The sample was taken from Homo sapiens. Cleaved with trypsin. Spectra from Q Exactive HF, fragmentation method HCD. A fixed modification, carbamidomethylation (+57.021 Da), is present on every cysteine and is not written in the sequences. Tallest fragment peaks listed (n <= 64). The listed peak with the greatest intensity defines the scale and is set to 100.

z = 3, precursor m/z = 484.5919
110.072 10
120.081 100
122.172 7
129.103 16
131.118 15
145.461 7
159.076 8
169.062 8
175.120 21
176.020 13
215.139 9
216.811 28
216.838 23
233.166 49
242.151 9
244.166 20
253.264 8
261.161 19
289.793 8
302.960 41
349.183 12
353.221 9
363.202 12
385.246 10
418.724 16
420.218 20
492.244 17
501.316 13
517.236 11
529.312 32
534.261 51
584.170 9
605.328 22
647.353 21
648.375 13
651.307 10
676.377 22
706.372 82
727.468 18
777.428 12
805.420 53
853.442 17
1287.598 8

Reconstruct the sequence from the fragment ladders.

Precursor m/z = 484.5919, charge = 3+, neutral mass = 1450.754 Da.

y fragments, read from the C-terminus, starting with one water and one proton (19.018):
y1 175.120: +156.102 = R
y3 349.183: +174.063 = possibly S + S
y4 420.218: +71.035 = A
y5 534.261: +114.043 = N
y6 647.353: +113.092 = L/I
Going from the last y ion to the whole peptide (MH+): 804.41 = a gap (residues unknown)

The b series goes from the N-terminus, and its starting value is a proton (1.007):
b(n) 529.312: +528.305 = a gap (residues unknown)
b(n) 676.377: +147.065 = F
b(n) 805.420: +129.043 = E

Putting the steps together: <gap 528.305>FELNA<gap 174.063>R. This is not a full sequence. Read L as L or I.

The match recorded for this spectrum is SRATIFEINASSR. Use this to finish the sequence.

Gap 528.305 -> SRATI (528.302)
Gap 174.063 -> SS (174.064)
The whole peptide comes to 1450.753 Da, against 1450.754 measured.

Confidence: 0.99
Assignments: imm. F 120.081; y1 175.120; y3 349.183; y4 420.218; a5 501.316; y5-NH3 517.236; b5 529.312; y5 534.261; y6 647.353; b6 676.377; a7 777.428; b7 805.420
Further peaks fit a co-eluting peptide: IFTIESTR, 2+, precursor 483.77. Ions: b2 261.161; y3 363.202; y4 492.244; y5 605.328; y6 706.372; y7 853.442